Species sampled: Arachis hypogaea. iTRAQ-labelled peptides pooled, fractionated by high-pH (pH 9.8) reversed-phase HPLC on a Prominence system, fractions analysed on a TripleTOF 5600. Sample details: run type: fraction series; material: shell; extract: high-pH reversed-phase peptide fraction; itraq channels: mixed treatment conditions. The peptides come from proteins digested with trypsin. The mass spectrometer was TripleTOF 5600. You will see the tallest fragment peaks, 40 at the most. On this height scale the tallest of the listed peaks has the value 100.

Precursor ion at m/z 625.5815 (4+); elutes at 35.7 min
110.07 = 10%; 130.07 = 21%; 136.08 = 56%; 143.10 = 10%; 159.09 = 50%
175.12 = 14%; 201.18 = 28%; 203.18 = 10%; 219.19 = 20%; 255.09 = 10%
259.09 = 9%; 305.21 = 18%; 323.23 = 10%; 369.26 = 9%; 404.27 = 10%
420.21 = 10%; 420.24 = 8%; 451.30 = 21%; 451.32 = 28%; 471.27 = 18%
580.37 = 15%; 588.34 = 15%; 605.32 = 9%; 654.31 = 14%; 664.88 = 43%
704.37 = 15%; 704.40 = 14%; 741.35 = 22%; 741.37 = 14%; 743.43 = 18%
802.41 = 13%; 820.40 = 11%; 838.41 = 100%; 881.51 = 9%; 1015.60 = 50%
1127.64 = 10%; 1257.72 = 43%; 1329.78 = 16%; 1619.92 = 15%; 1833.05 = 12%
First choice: (+304.21)-K(+304.21)YDLEAWFPSSQTYR (99%)
Modifications: an iTRAQ 8-plex tag on the N-terminus and an iTRAQ 8-plex tag on K1 | Chemical formula: C102[13C]14H171N27[15N]2O32 | Error: -3.5 ppm | Explained intensity: 52% | Order taken from the database: Y2-D3, L4-E5, W7-F8, S11-Y14
Fragment matches:
  838.41 y7+
  136.08 immonium Y
  159.09 immonium W
  1015.60 b3+
  664.88 b6++
  1257.72 b5+
  741.35 y6+
  305.21 tag ion
  175.12 y1+
  654.31 y5+
  820.40 y7-H2O+
  369.26 b1++